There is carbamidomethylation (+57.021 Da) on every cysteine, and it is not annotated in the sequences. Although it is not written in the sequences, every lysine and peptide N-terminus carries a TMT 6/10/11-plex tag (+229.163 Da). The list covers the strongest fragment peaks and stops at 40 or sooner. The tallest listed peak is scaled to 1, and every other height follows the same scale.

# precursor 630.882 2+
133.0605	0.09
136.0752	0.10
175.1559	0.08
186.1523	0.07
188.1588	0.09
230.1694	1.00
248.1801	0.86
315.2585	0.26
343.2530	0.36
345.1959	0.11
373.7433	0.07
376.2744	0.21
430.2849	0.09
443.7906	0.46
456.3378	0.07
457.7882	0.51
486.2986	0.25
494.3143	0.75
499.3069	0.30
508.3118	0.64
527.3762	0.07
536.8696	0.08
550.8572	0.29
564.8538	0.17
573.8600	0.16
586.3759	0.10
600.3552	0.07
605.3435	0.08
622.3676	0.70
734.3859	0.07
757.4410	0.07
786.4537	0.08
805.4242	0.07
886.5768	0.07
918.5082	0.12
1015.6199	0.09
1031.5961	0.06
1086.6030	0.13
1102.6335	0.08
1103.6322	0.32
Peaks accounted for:
intact tag: 230.17
a1: 315.26
b1: 343.25
y1: 376.27
b2: 456.34
b3: 527.38
y3: 605.34
precursor-NH3++: 622.37
y4: 734.39
y5: 805.42
y6: 918.51
Leading candidate: LLAENDK
ID confidence: 95%
PTMs: only the fixed ones | Formula: C50[13C]8H99N11[15N]2O17 | Calculated mass: 1259.7491 Da | Bond coverage: 5 of 6 | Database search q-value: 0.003 | Protein match: Uveal autoantigen with coiled-coil domains and ankyrin repeats (Uaca, Q8CGB3) | Location: 787-793 | Protein's organism: Mus musculus | Order not fixed by the main ion series: N5-D6

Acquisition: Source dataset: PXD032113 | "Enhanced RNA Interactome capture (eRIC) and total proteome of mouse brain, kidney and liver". The sample was obtained from Mus musculus. Conditions of this sample: strain: C57BL/6J; genotype: wild type. Proteolytic enzyme: trypsin. Analysis was carried out on Orbitrap Fusion Lumos.